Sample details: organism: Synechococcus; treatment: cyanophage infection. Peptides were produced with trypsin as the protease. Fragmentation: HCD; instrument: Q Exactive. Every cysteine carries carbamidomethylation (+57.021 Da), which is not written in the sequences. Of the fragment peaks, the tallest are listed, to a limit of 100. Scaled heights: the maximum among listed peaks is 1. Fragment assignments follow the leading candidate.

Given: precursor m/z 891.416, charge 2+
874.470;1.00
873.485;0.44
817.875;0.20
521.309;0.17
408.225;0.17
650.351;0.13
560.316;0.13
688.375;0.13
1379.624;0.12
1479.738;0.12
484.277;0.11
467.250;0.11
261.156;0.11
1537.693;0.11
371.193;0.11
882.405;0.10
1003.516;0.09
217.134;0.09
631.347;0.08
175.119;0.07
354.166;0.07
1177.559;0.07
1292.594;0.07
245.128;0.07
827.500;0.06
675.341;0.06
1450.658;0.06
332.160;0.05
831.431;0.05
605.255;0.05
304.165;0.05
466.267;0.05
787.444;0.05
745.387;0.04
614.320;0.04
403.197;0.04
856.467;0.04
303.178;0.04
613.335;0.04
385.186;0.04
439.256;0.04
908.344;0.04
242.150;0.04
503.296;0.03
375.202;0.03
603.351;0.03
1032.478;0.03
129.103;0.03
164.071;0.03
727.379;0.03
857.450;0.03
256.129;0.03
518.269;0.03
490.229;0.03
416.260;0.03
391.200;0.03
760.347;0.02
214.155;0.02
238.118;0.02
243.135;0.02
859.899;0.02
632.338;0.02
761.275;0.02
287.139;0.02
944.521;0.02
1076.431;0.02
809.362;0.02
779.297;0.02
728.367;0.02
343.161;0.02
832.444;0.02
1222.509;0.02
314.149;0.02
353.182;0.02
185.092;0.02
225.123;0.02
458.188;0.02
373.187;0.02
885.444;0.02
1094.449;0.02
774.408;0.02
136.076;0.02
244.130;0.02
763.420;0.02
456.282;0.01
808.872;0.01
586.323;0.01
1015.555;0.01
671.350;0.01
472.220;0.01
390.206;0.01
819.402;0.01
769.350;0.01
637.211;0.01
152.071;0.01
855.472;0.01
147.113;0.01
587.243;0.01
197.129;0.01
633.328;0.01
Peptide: not identified
Measured neutral mass: 1780.817 Da